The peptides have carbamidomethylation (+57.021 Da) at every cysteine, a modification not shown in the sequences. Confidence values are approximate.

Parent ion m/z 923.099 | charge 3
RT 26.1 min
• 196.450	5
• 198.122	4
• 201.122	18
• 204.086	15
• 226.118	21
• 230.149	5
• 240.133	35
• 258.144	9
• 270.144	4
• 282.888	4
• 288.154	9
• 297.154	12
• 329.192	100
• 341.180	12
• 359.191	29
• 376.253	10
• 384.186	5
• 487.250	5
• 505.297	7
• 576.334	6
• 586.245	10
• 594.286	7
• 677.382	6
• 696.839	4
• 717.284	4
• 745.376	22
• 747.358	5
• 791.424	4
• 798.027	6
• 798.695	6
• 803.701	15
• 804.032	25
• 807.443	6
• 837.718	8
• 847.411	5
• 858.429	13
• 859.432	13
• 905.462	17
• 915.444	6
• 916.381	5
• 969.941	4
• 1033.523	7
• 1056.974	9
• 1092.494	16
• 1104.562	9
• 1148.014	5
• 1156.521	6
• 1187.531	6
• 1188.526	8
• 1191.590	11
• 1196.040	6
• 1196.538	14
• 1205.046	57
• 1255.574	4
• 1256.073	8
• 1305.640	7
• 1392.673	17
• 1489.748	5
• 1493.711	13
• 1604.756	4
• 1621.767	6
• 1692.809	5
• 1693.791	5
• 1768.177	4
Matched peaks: y3 +TKK at 376.253; y4 +E at 505.297; y5 +A at 576.334; y6 +T at 677.382; y7 +N at 791.424; y8 +N at 905.462; y9 +Q at 1033.523; y10 +A at 1104.562; y11 +S at 1191.590; y12 +N at 1305.640; y13 +S at 1392.673; y13++ at 696.839; y14 +T at 1493.711; y14++ at 747.358; y15 +Q at 1621.767; y16 +A at 1692.809; y18++ +DM at 969.941; y20++ +SS at 1056.974; y21++ +A at 1092.494; y22++ +Q at 1156.521; y23++ +P at 1205.046; y24++ +T at 1255.574; b3 +ASV at 258.144; b4 +T at 359.191; y15-NH3 at 1604.756; y22-NH3++ at 1148.014; y23-H2O++ at 1196.040; y23-NH3++ at 1196.538; b3-H2O at 240.133; b4-H2O at 341.180; a3 at 230.149; internal PQ-CO at 198.122; internal VT at 201.122; internal PQ at 226.118; internal SVT-H2O at 270.144; internal SVT at 288.154; internal PQA at 297.154; internal PQAS at 384.186; internal PQASSD at 586.245; y24++ isotope at 1256.073
Peptide call: ASVTPQASSDMAQTSNSAQNNTAETKK
Confidence: near certain, 99%
Mods: none; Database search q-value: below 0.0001; Protein match: 1-phosphatidylinositol 4,5-bisphosphate phosphodiesterase (PLCB4, A0A671TWL8); Position in protein: 939-965

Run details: The analysed material came from Sparus aurata. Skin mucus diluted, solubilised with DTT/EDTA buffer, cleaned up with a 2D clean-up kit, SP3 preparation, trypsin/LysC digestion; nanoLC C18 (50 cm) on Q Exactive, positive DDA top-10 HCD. Sample details: material: skin mucus; treatment: hypoxia. The peptides result from digestion with trypsin. Acquisition was done on Q Exactive.